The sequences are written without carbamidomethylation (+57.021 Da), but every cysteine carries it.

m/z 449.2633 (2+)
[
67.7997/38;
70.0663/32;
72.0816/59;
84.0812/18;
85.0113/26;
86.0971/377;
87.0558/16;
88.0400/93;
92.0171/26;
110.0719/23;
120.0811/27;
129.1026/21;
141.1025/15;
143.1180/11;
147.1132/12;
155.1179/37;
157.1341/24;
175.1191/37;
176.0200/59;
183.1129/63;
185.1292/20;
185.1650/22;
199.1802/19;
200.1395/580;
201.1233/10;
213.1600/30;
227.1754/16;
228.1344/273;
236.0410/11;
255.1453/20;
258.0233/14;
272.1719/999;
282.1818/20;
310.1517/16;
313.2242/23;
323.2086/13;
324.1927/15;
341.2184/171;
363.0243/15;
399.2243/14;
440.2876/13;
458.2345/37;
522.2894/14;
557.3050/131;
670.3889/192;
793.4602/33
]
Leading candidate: NLLVADPR (secure, 98%)
PTMs: none; Elemental formula: C39H68N12O12; Monoisotopic mass: 896.5080 Da; Intensity explained: 85%; Observed mass: 896.512 Da; Order not shown by the fragments: N1-L2, A5-D6
Peak assignments: [(70.0663, "Imm-P"), (72.0816, "Imm-V"), (86.0971, "Imm-L/I"), (87.0558, "a1"), (88.0400, "Imm-D"), (175.1191, "y1"), (185.1650, "LV-CO internal"), (199.1802, "LL-CO internal"), (200.1395, "a2"), (213.1600, "LV internal"), (227.1754, "LL internal"), (228.1344, "b2"), (255.1453, "y2-NH3"), (272.1719, "y2"), (313.2242, "a3"), (323.2086, "b3-H2O"), (324.1927, "b3-NH3"), (341.2184, "b3"), (399.2243, "LVAD internal"), (440.2876, "b4"), (458.2345, "y4"), (557.3050, "y5"), (670.3889, "y6")]

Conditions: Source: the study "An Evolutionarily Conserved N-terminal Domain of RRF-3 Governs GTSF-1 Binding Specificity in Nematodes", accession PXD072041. Species in the dataset: Caenorhabditis briggsae and Pristionchus pacificus. Conditions of this sample: material: whole animals (gravid adults); genotype: wild type; treatment: IgG control (rabbit IgG); time: adult; extract: immunoprecipitation. Protein cleavage by trypsin. The measurements used Q Exactive Plus as the mass spectrometer and HCD for fragmentation.